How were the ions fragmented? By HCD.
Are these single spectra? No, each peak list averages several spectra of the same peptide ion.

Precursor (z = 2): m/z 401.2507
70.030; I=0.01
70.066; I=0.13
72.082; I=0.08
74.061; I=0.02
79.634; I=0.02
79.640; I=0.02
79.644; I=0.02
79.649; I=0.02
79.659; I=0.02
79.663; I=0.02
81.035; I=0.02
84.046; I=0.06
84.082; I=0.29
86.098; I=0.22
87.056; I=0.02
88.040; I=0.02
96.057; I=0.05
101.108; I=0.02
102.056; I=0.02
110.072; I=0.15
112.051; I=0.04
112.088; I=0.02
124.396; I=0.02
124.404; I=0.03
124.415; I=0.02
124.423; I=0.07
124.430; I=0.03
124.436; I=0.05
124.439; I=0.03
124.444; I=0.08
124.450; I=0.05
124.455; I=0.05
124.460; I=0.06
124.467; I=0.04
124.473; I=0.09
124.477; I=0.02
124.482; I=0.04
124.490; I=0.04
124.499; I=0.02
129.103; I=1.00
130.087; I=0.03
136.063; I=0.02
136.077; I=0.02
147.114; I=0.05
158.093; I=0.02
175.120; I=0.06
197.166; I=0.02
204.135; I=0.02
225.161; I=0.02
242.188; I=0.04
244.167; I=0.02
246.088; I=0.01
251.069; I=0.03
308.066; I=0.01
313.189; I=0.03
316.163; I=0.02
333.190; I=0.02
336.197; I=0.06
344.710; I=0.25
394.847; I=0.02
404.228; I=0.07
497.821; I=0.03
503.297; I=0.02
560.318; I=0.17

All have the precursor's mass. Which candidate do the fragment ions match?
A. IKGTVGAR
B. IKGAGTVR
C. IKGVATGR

The peptide is IKGVATGR (C). Matches among the b and y ions: 5 for A, 5 for B and 7 for C.

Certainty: 99%
Labelled peaks:
72.082,immonium V
74.061,immonium T
84.082,immonium K-NH3
86.098,immonium L/I
101.108,immonium K
112.088,immonium R-NH3
158.093,y1-NH3
175.120,y1
225.161,b2-NH3
242.188,b2
316.163,y3-NH3
333.190,y3
336.197,y7-NH3^2
344.710,y7^2
404.228,y4
503.297,y5
560.318,y6